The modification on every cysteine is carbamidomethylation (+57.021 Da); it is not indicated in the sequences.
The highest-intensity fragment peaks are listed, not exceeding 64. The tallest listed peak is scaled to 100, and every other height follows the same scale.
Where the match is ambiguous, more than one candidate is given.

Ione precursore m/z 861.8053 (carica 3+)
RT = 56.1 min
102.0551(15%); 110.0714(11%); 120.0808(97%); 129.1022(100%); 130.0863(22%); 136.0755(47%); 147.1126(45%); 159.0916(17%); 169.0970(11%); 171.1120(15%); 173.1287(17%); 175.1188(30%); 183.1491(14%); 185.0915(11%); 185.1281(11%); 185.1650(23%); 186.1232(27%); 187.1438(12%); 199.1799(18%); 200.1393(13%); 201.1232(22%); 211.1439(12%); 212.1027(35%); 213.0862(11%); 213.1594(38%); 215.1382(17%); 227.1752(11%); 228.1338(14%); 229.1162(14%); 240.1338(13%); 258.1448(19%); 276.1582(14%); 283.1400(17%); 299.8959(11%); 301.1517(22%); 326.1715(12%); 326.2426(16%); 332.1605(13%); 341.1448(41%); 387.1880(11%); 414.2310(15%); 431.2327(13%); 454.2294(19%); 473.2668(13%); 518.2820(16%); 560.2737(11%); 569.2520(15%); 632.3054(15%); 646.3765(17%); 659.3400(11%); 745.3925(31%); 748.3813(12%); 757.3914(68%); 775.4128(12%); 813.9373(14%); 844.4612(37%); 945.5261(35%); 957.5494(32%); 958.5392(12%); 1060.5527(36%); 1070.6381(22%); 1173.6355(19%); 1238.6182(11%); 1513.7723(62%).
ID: GKDLSMIVLLPNEIDGLQ(deam)KLEEK, 99%
Modified residues: deamidation on Q18; Formula: C114H195N27O38S; Calculated monoisotopic mass: 2582.3877 Da; Mass error: +2.5 ppm; Intensity explained: 73%; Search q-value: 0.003
Peak annotations:
102.0551 Imm-E
129.1022 y1-H2O
130.0863 y1-NH3
147.1126 y1
169.0970 b2-NH3
171.1120 int. GL
173.1287 int. LS-CO
183.1491 int. LP-CO
185.1650 int. IV-CO
186.1232 b2
199.1799 int. LL-CO
201.1232 int. LS
211.1439 int. LP
212.1027 int. PN
213.1594 int. IV
227.1752 int. LL
229.1162 int. DL
258.1448 y2-H2O
276.1582 y2
283.1400 b3-H2O
301.1517 b3
326.2426 int. IVL
341.1448 int. PNE
387.1880 y3-H2O
414.2310 b4
431.2327 int. SMIV
454.2294 int. LPNE
473.2668 y8 2+
518.2820 y4
632.3054 b6
646.3765 y5
745.3925 b7
748.3813 y13-H2O 2+
757.3914 y13 2+
775.4128 y6
813.9373 y14 2+
844.4612 b8
945.5261 y8
957.5494 b9
1060.5527 y9
1070.6381 b10
1173.6355 y10
1513.7723 y13

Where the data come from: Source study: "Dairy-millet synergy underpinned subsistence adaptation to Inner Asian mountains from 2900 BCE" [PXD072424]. The sample derives from Homo sapiens. Dental calculus (5–10 mg) demineralized in 0.5 M EDTA, lysed in SDS/DTT buffer, FASP with urea washes, iodoacetamide alkylation, overnight trypsin digestion, C18 StageTip cleanup; label-free LC-MS/MS on a Q Exactive HF-X. Experimental condition: material: dental calculus; extract: EDTA demineralization, FASP tryptic digest. The proteins underwent trypsin digestion.